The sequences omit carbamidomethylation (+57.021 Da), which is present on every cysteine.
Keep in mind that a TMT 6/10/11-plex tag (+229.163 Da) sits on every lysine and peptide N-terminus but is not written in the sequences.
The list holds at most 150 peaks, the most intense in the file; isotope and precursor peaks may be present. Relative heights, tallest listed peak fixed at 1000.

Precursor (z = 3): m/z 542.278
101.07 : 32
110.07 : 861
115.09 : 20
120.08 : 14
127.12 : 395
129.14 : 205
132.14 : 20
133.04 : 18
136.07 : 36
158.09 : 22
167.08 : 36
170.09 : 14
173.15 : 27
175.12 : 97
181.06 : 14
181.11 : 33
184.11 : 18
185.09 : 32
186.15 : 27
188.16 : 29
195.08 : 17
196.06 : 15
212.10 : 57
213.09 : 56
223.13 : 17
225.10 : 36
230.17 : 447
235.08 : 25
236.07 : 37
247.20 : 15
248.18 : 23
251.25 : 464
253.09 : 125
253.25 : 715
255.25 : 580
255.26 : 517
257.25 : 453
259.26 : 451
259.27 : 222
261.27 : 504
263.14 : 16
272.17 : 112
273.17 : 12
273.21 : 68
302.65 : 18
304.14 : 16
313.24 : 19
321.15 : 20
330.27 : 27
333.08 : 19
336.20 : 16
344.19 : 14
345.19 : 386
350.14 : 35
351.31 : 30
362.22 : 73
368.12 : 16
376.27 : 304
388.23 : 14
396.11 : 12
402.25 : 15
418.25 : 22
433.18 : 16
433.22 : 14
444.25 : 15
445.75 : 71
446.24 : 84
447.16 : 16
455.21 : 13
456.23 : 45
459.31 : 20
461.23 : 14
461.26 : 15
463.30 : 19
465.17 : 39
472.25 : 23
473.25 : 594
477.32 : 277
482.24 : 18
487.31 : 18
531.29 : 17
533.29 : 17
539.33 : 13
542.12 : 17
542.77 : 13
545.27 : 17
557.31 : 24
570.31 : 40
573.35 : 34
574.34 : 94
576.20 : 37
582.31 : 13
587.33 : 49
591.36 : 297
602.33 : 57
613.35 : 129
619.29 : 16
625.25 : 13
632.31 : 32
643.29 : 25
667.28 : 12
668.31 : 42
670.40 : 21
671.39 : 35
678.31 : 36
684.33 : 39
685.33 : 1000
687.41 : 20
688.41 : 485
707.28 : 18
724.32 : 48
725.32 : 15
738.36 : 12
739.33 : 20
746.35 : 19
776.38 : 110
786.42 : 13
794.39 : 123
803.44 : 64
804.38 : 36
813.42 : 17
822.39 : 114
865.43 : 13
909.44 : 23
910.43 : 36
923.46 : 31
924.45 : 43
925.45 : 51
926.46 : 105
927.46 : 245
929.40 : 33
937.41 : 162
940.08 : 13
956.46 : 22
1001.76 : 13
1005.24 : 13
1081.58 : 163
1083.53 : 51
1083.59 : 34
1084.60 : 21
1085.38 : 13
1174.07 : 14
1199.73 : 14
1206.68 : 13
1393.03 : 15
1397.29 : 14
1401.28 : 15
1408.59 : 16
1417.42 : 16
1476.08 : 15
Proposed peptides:
* DQPDHDPNTK	very strong
Modified residues: only the fixed ones
Molecular formula: C63[13C]8H111N17[15N]2O24
Share of listed intensity explained: 46%
Protein's organism: Mytilus galloprovincialis
Observed mass: 1623.812 Da
Order not shown by the fragments: none
Annotation:
* 101.07 = imm Q
* 110.07 = imm H
* 127.12 = reporter ion
* 129.14 = reporter ion
* 230.17 = tag ion
* 336.20 = y4-NH3²⁺
* 345.19 = b1
* 350.14 = internal-PDH
* 368.12 = internal-DHD
* 376.27 = y1
* 456.23 = b2-NH3
* 459.31 = y2-H2O
* 465.17 = internal-PDHD
* 473.25 = b2
* 477.32 = y2
* 570.31 = b3
* 573.35 = y3-H2O
* 574.34 = y3-NH3
* 591.36 = y3
* 632.31 = y9-NH3²⁺
* 668.31 = b4-NH3
* 670.40 = y4-H2O
* 671.39 = y4-NH3
* 685.33 = b4
* 688.41 = y4
* 786.42 = y5-NH3
* 794.39 = a5
* 803.44 = y5
* 804.38 = b5-H2O
* 822.39 = b5
* 923.46 = y6-NH3
* 937.41 = b6

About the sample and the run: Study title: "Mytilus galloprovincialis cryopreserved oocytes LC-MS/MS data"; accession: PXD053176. Sample source (organism): Mytilus galloprovincialis. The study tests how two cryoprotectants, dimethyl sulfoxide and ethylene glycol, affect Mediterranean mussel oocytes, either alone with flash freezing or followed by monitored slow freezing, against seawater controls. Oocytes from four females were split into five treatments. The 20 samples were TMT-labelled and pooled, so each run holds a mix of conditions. Sample details: material: oocytes; multiplexed conditions: seawater control, DMSO 1.5 M, ethylene glycol 1.5 M, each cryoprotectant with flash freezing or monitored slow freezing; fraction: 1. Proteins were proteolysed with trypsin. Source instrument: LTQ Orbitrap Elite.